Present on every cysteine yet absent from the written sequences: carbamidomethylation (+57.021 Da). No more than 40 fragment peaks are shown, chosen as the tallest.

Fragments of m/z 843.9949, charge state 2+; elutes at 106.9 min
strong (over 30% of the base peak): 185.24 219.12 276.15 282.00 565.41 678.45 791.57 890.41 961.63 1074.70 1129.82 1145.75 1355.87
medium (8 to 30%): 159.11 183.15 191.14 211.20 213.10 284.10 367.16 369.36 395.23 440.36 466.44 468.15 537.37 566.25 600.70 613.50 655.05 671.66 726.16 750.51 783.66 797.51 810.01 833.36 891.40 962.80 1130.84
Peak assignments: y2 (276.15), y6 (678.45), y7 (791.57), y8 (890.41), y9 (961.63), y10 (1074.70), y11 (1145.75), y13 (1355.87), b2 (219.12), b6 (613.50), b8 (797.51), a2 (191.14), y8 isotope (891.40), y9 isotope (962.80)
Best candidate: AFIPLAIAVLTVSDTR
Estimated confidence: 0.99
Alternative assignments: none
Calculated monoisotopic mass: 1685.9716 Da
Precursor error: +2.2 ppm

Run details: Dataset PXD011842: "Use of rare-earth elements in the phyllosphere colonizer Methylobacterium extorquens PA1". The sample originates from Methylorubrum extorquens PA1. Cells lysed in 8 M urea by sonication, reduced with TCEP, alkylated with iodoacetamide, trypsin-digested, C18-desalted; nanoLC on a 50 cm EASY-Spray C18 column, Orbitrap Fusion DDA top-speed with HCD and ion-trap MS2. Recorded for this sample: strain: PA1; material: bacterial cells. Digest: trypsin. The instrument in this experiment was Orbitrap Fusion; ions were fragmented by HCD. MS2 resolution: low (0.5 m/z tolerance).